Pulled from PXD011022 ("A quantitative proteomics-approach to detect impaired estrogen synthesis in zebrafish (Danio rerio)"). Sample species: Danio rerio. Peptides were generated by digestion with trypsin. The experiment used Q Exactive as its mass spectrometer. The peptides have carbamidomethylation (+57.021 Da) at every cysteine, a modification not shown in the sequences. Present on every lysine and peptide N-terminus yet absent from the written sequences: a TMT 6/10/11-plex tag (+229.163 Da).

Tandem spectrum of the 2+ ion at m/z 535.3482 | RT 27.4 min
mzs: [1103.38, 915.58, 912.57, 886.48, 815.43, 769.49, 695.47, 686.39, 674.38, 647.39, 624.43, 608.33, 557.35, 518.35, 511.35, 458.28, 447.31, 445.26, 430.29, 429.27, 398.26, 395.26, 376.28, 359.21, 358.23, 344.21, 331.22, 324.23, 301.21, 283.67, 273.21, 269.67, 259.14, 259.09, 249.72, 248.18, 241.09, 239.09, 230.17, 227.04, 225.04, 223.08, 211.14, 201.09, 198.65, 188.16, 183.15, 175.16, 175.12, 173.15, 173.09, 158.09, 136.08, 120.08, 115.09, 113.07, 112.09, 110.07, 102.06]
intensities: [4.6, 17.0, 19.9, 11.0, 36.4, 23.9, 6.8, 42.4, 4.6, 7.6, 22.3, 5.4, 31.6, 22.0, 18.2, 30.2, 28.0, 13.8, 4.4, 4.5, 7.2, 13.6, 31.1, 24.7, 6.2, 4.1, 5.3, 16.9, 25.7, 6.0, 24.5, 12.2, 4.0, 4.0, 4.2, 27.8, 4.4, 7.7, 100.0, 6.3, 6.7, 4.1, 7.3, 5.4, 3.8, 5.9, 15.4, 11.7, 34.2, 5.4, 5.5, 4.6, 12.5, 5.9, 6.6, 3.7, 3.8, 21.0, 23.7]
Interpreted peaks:
  175.12 y1 +R
  769.49 y7
  301.21 b1 +A
  398.26 b2 +P
  511.35 b3 +I
  624.43 b4 +L
  695.47 b5 +A
  158.09 y1-NH3
  259.14 y2-NH3
  273.21 a1
  112.09 imm R-NH3
  230.17 tag ion
Likeliest peptide: APILAVTR 0.98
PTMs: only the fixed ones
Chemical formula: C46[13C]4H89N12[15N]O12
Monoisotopic mass: 1068.6858 Da
Error: -3.7 ppm
Taxon: Danio rerio
Probable co-eluting peptide: EVVEEAAEAAK, 3+, precursor 535.30. Ions: y1 376.28, y2 447.31, b2 458.28, y3 518.35, b3 557.35, y4 647.39, b4 686.39, b5 815.43, b6 886.48